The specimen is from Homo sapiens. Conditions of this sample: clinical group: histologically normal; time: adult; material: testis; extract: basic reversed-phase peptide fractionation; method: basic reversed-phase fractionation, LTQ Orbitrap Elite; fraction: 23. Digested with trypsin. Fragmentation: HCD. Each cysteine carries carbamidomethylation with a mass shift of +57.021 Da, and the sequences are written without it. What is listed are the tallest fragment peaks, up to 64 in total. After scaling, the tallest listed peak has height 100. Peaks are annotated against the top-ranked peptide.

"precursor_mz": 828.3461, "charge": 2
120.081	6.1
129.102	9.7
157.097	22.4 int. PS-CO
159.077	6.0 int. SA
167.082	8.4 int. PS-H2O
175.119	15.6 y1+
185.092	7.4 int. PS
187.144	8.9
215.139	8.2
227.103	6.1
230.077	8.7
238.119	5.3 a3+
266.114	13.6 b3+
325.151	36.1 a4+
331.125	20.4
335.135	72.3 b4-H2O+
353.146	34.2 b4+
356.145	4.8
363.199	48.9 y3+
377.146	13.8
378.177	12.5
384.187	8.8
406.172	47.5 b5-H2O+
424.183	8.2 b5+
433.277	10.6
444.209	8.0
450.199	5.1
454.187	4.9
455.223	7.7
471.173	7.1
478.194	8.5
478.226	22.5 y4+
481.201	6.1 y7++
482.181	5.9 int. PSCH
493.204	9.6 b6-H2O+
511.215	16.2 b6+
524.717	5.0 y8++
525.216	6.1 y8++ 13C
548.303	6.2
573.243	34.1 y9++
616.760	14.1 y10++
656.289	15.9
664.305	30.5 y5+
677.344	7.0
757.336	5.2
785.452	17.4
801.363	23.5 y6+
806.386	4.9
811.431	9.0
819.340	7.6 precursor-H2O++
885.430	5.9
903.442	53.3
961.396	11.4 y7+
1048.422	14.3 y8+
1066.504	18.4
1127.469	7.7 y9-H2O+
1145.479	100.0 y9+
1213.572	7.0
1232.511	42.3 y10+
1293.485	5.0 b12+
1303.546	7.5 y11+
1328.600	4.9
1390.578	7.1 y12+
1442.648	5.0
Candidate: (-17.03)-QGPSASPSCHWDSTR 0.99
Error: -1.1 ppm
Share of listed intensity explained: 69%
Protein: Inactive serine/threonine-protein kinase TEX14 (TEX14, Q8IWB6)
Position in protein: 893-907
Protein's organism: Homo sapiens
Neutral mass: 1654.678 Da